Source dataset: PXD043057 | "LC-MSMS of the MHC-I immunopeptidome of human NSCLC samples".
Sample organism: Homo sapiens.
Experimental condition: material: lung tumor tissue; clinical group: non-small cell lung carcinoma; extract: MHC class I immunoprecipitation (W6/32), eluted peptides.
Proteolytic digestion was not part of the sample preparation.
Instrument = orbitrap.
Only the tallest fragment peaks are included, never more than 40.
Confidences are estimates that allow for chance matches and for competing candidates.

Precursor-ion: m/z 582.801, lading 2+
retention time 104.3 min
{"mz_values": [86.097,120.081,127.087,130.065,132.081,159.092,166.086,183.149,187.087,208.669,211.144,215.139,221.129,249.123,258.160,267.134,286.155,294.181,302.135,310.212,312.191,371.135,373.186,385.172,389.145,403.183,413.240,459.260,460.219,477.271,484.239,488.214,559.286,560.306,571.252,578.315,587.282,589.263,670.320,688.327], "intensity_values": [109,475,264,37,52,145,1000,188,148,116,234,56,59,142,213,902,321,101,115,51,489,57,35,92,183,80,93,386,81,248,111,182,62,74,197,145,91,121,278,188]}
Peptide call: VWSDVTPLTF
Confidence: near certain
Modifications: none
Chemical formula: C56H81N11O16
Matched intensity: 84%
Cleavages seen: 7 of 9
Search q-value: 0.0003
Peak annotations:
| m/z | ion |
|---|---|
| 166.086 | y1 |
| 267.134 | y2 |
| 312.191 | internal-TPL |
| 120.081 | imm F |
| 459.260 | y4-H2O |
| 286.155 | b2 |
| 670.320 | b6-H2O |
| 477.271 | y4 |
| 211.144 | internal-PL |
| 258.160 | a2 |
| 688.327 | b6 |
| 183.149 | internal-PL-CO |
| 389.145 | internal-WSD |
| 488.214 | b4 |
| 578.315 | y5 |
| 159.092 | imm W |
| 249.123 | y2-H2O |
| 302.135 | internal-SDV |
| 86.097 | imm L/I |
| 294.181 | internal-TPL-H2O |
| 413.240 | internal-TPLT |
| 587.282 | b5 |
| 460.219 | a4 |
| 403.183 | internal-SDVT |
| 560.306 | y5-H2O |
| 559.286 | a5 |
| 371.135 | internal-WSD-H2O |
| 215.139 | internal-LT |
| 373.186 | b3 |